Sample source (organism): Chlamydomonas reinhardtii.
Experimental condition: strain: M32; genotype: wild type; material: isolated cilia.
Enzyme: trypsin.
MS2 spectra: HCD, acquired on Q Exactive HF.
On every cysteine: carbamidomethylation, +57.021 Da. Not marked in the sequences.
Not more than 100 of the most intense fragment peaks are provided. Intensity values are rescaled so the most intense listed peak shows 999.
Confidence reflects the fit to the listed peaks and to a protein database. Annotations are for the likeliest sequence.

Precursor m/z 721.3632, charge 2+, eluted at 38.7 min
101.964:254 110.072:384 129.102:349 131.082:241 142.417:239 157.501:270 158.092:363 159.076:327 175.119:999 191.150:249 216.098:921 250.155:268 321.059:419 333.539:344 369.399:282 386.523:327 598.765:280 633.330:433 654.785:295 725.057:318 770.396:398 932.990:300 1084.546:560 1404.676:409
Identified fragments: 175.119 is y1 +R, 633.330 is y7, 770.396 is y8 +H, 1084.546 is y12, 159.076 is b2 +SA, 216.098 is b3 +G, 158.092 is y1-NH3, 131.082 is a2, 110.072 is immonium H
Candidate peptides:
1. SAGAAGGSLHASASAAR (good, 90%)
PTMs: none; Mass error: +3.4 ppm; Explained intensity: 50%; Cleavages seen: 6 of 16; Protein's organism: Chlamydomonas reinhardtii; Stretches of unproven order: S1-A2, G6-L9, A11-A16